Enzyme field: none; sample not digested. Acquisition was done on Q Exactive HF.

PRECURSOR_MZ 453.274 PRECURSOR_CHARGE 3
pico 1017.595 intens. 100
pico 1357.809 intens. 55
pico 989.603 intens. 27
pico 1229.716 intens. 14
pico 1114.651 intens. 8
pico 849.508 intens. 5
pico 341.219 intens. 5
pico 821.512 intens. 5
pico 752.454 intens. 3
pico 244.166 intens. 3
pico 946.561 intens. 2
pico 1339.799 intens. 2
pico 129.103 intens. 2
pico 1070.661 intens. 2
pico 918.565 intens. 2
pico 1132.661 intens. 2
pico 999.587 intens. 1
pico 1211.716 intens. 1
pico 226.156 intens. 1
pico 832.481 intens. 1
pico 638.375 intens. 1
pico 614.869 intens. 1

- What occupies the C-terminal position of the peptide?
  That is lysine (K).

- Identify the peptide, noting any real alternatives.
  ATLRRGPPPAPPK
Match confidence: firm

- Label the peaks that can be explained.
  {"129.10": "y1-H2O", "226.16": "y2-H2O", "244.17": "y2", "341.22": "y3", "638.38": "b6-NH3", "752.45": "b7", "821.51": "a8", "832.48": "b8-NH3", "849.51": "b8", "918.57": "a9", "946.56": "b9", "989.60": "a10", "999.59": "b10-H2O", "1017.60": "b10", "1114.65": "b11", "1357.81": "parent"}

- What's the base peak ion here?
  The ion observed at m/z 1017.595 is b10. It represents the first 10 residues (ATLRRGPPPA), charge 1+.

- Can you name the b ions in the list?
  b7, b8, b9, b10 and b11.

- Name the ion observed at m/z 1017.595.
  Identity of m/z 1017.595: b10 - the first 10 residues (ATLRRGPPPA), charge 1+.